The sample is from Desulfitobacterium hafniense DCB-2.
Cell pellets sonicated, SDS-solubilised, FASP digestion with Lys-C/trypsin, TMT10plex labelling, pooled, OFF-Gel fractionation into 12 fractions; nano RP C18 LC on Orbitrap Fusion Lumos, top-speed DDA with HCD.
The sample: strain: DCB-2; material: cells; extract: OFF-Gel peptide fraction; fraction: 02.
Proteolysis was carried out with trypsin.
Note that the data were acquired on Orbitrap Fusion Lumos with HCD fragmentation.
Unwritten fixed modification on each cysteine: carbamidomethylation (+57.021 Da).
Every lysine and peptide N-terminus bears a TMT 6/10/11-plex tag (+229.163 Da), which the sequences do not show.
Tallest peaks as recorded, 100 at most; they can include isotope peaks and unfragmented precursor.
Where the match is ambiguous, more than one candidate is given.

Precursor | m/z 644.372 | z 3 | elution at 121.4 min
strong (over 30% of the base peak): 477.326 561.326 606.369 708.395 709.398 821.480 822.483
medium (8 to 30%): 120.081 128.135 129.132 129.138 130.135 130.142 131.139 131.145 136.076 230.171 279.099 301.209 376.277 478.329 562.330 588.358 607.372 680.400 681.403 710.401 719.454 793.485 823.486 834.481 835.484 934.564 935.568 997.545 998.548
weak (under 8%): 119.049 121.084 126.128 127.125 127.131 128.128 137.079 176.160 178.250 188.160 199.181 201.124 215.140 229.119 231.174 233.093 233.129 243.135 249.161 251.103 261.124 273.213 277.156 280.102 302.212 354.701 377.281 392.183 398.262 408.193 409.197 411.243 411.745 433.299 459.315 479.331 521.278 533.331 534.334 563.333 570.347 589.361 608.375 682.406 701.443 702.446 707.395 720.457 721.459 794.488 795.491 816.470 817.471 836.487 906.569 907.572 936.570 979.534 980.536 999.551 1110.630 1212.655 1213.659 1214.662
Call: APYFLIYDLETK
Est. probability: 99%
Matched intensity: 98% | Species: Desulfitobacterium hafniense | Neutral mass: 1930.094 Da
Fragment annotation: 708.395 is b4 | 821.480 is b5 | 477.326 is y2 | 709.398 is b4 isotope | 822.483 is b5 isotope | 606.369 is y3 | 561.326 is b3 | 376.277 is y1 | 136.076 is imm Y | 301.209 is b1 | 230.171 is cleaved tag | 680.400 is a4 | 719.454 is y4 | 834.481 is y5 | 934.564 is b6 | 120.081 is imm F | 129.132 is reporter | 823.486 is b5 2nd isotope | 997.545 is y6 | 131.139 is reporter | 130.142 is reporter | 478.329 is y2 isotope | 607.372 is y3 isotope | 130.135 is reporter | 562.330 is b3 isotope | 129.138 is reporter | 793.485 is a5 | 935.568 is b6 isotope | 588.358 is y3-H2O | 710.401 is b4 2nd isotope | 681.403 is a4 isotope | 835.484 is y5 isotope | 128.135 is reporter | 998.548 is y6 isotope | 279.099 is internal YD | 131.145 is reporter | 720.457 is y4 isotope | 533.331 is a3 | 1212.655 is b8 | 1213.659 is b8 isotope | 273.213 is a1 | 794.488 is a5 isotope | 201.124 is internal DL-CO | 408.193 is internal PYF | 126.128 is reporter | 377.281 is y1 isotope | 392.183 is internal IYD | 261.124 is internal PY | 936.570 is b6 2nd isotope | 127.125 is reporter | 128.128 is reporter | 127.131 is reporter | 251.103 is internal YD-CO | 701.443 is y4-H2O | 816.470 is y5-H2O | 398.262 is b2 | 1214.662 is b8 2nd isotope | 302.212 is b1 isotope | 979.534 is y6-H2O | 249.161 is internal IY-CO | 589.361 is y3-H2O isotope | 459.315 is y2-H2O | 243.135 is internal LE | 999.551 is y6 2nd isotope | 906.569 is a6 | 137.079 is imm Y isotope | 215.140 is internal LE-CO | 836.487 is y5 2nd isotope | 233.129 is internal PY-CO | 534.334 is a3 isotope | 229.119 is internal DL | 817.471 is y5-H2O isotope | 980.536 is y6-H2O isotope | 521.278 is internal PYFL | 231.174 is cleaved tag isotope | 608.375 is y3 2nd isotope | 682.406 is a4 2nd isotope | 907.572 is a6 isotope | 277.156 is internal IY | 563.333 is b3 2nd isotope | 409.197 is internal PYF isotope | 479.331 is y2 2nd isotope | 721.459 is y4 2nd isotope | 795.491 is a5 2nd isotope | 1110.630 is y7 | 280.102 is internal YD isotope | 702.446 is y4-H2O isotope | 121.084 is imm F isotope